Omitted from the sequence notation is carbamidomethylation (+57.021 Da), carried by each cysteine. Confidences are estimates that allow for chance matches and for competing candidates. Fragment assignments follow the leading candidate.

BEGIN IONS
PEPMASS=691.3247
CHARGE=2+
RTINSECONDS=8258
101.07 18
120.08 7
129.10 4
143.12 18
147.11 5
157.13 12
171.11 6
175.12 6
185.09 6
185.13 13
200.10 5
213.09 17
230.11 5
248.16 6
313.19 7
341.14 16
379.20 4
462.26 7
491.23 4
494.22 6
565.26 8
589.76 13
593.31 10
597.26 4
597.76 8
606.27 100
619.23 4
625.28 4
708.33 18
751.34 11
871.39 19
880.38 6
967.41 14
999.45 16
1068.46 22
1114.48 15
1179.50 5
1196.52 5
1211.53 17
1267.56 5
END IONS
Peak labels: 606.27 [y10(2+)], 871.39 [y7], 101.07 [immonium Q], 143.12 [a2], 708.33 [y6], 1211.53 [y10], 213.09 [internal PD], 999.45 [y8], 341.14 [internal PDQ], 1114.48 [y9], 593.31 [y5], 597.76 [y10-NH3(2+)], 462.26 [y4], 175.12 [y1], 185.09 [internal PD-CO], 171.11 [b2], 494.22 [b5-NH3], 619.23 [internal PDQYD], 597.26 [y10-H2O(2+)], 491.23 [y8-H2O(2+)]
Proposed peptide: AVPDQYDMSSLR - 0.99
Mods: none | Elemental formula: C58H92N16O21S | Theoretical neutral mass: 1380.6344 Da | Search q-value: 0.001 | Order not shown by the fragments: A1-V2, S9-L11

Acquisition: Recorded for this sample: organism: Synechococcus; treatment: cyanophage infection. The proteins had been digested by trypsin. Peptides were fragmented with HCD and the spectra were recorded on Q Exactive.